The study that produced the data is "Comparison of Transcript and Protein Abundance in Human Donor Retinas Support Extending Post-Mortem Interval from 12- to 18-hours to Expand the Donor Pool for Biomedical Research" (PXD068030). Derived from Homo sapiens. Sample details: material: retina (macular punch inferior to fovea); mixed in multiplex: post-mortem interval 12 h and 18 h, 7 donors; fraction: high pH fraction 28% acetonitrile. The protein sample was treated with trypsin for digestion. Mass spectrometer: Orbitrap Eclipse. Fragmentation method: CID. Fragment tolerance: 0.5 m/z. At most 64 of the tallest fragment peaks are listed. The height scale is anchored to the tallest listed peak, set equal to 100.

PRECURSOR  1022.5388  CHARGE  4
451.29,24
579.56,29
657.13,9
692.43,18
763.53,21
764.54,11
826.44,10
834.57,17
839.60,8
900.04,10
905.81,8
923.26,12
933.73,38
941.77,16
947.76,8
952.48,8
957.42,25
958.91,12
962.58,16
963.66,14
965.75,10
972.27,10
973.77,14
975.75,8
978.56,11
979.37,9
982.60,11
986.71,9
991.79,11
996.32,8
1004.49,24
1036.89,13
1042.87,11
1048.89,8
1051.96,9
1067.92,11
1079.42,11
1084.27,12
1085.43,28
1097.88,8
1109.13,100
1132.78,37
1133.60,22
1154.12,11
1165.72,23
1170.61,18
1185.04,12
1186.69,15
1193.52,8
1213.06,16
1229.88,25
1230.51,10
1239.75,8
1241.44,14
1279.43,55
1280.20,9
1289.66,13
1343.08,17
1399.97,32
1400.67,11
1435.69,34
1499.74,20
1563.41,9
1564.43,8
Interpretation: [TMTpro]-QLQEQHYQQYM[Oxidation]QQLYQVQLAQQQAALQK[TMTpro]
Certainty: almost certain, 98%
Competing matches: none found
Modified residues: a TMTpro tag on the N-terminus, oxidation on M11 and a TMTpro tag on K28 | Formula: C168[13C]14H286N46[15N]4O54S | Theoretical neutral mass: 4086.1242 Da | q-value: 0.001 | Protein: Golgi resident protein GCP60 (ACBD3, Q9H3P7) | Taxon: Homo sapiens | Precursor neutral mass: 4086.126 Da | Order taken from the database: Q1-L14, L26-Q27
Identified fragments: 451.29 = y1+ | 692.43 = y3+ | 763.53 = y4+ | 834.57 = y5+ | 962.58 = y6+ | 1289.66 = y9+ | 1084.27 = b14++ | 1165.72 = b15++ | 1229.88 = b16++ | 1279.43 = b17++ | 1343.08 = b18++ | 1399.97 = b19++ | 1435.69 = b20++ | 1499.74 = b21++ | 1563.41 = b22++ | 764.54 = y4+ isotope